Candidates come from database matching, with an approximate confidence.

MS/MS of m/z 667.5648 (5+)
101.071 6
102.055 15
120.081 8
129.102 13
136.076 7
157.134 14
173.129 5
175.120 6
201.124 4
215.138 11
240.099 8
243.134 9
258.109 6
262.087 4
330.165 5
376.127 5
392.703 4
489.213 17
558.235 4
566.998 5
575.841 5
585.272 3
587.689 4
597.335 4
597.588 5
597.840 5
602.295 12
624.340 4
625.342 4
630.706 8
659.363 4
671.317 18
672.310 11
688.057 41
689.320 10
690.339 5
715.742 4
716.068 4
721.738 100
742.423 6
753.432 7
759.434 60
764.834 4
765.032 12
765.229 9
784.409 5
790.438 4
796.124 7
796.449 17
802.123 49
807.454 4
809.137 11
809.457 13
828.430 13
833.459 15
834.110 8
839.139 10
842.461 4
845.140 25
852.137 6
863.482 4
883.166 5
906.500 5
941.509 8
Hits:
1. M[Oxidation]NNLLSIEQLTGDEIRNLLALGHRLKAER	90%
Chemical formula: C142H245N45O45S; Explained intensity: 16%; Bonds covered: 7 of 28; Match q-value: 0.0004; From protein: Ornithine carbamoyltransferase (argF, A0AAP8T9X8); Protein positions: 1-29; Taxon: Akkermansia muciniphila; Stretches of unproven order: M1-N2, I7-L19, A20-E28
Annotated peaks: 101.071 imm(Q), 102.055 imm(E), 175.120 y1, 262.087 b2, 376.127 b3, 489.213 b4, 575.841 y10(2+), 585.272 b5-NH3, 602.295 b5, 671.317 b6-H2O, 672.310 b6-NH3, 689.320 b6, 784.409 b7-H2O

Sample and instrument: Sample from Akkermansia muciniphila ATCC BAA-835. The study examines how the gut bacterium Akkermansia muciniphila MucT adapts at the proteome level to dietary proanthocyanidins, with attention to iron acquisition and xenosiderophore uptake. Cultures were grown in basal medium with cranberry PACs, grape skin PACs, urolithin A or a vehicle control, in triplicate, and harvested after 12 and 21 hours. Experimental condition: strain: MucT (ATCC BAA-835); material: cells; medium: basal medium; treatment: vehicle control; time: 12 h. Enzymatic digestion was performed using trypsin. Fragmentation by HCD; spectra measured on Orbitrap Exploris 480.